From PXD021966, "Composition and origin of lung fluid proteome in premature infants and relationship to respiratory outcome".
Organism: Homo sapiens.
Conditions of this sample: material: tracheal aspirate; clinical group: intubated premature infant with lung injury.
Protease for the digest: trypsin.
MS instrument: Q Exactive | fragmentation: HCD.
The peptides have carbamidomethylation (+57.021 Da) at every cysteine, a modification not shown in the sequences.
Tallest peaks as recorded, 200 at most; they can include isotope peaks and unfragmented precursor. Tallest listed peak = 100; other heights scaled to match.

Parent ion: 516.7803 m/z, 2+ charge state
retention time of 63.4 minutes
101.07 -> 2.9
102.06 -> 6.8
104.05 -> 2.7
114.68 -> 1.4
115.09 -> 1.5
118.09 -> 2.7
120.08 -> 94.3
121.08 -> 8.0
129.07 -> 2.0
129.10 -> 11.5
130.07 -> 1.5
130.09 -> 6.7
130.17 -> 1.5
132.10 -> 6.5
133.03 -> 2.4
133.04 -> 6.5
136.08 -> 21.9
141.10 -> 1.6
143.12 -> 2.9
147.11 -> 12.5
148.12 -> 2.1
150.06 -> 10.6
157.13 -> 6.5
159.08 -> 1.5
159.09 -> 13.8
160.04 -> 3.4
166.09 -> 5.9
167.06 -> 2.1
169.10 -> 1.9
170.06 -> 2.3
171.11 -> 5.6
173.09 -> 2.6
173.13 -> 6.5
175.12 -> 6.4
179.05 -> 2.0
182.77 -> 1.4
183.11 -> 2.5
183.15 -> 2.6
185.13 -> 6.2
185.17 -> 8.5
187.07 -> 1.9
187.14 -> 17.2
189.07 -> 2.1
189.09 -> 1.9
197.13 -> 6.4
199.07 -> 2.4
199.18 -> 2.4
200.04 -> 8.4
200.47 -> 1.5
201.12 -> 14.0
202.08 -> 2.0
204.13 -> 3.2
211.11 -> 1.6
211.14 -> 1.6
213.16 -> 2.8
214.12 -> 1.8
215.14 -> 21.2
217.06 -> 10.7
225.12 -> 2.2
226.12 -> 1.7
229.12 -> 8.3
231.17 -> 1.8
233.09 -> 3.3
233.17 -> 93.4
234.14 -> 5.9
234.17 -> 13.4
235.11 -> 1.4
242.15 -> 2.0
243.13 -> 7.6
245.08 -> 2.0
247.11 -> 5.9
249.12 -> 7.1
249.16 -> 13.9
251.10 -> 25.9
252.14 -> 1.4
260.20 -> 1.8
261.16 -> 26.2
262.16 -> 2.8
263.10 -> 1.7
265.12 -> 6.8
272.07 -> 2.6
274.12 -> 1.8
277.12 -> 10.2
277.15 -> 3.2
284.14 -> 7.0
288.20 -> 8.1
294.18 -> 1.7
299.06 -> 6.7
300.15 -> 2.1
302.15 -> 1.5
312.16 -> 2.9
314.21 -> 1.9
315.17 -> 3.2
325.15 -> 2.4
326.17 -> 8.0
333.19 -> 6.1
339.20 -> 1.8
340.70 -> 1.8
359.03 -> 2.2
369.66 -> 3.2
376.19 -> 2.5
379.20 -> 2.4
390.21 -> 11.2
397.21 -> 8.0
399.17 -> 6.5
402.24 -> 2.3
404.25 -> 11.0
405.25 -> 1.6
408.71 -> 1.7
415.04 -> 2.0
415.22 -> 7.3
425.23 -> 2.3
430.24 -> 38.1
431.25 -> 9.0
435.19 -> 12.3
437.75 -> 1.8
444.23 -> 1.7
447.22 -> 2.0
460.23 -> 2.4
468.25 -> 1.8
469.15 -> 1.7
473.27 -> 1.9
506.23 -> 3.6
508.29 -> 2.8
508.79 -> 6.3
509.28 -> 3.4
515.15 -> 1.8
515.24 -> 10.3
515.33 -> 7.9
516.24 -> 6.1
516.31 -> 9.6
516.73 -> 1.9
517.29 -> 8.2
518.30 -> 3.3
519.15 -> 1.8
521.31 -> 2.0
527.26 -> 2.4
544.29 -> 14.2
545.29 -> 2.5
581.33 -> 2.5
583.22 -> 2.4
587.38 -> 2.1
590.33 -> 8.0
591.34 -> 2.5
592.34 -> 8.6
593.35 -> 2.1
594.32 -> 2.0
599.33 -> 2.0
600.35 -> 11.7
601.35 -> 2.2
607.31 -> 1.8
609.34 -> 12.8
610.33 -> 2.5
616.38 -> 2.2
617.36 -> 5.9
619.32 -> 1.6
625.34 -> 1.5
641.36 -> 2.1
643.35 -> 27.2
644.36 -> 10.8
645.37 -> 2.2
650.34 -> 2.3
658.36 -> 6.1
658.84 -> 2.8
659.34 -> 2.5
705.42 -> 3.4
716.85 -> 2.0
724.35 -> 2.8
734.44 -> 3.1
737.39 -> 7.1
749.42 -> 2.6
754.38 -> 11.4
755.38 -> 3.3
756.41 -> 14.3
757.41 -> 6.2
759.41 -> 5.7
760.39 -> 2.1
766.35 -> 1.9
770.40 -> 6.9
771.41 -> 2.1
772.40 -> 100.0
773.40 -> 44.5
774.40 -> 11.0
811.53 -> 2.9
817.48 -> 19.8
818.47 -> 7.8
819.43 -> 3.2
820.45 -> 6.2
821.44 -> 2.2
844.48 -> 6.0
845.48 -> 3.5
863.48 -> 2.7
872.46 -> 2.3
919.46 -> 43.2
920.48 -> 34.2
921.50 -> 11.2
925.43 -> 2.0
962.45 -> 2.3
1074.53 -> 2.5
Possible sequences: {"LFEVNPWK": 0.99}
Chemical formula: C51H73N11O12
Calculated mass: 1031.5440 Da
Error: +2.0 ppm
Cleavages seen: 7 of 7
Cleavage: one end was not made by the enzyme
Order not shown by the fragments: none
Fragment assignments:
mz,ion
102.06,imm. E
120.08,imm. F
121.08,imm. F+i
129.10,y1-H2O
130.09,y1-NH3
147.11,y1
148.12,y1+i
159.09,imm. W
201.12,int. EV-CO
211.11,int. EV-H2O
214.12,int. VN
229.12,int. EV
233.17,a2
234.17,a2+i
249.12,int. FE-CO
261.16,b2
262.16,b2+i
277.12,int. FE
284.14,int. PW
333.19,y2
376.19,int. FEV
430.24,y3
431.25,y3+i
527.26,y4-NH3
544.29,y4
545.29,y4+i
643.35,y5
644.36,y5+i
645.37,y5+2i
754.38,y6-H2O
772.40,y6
773.40,y6+i
919.46,y7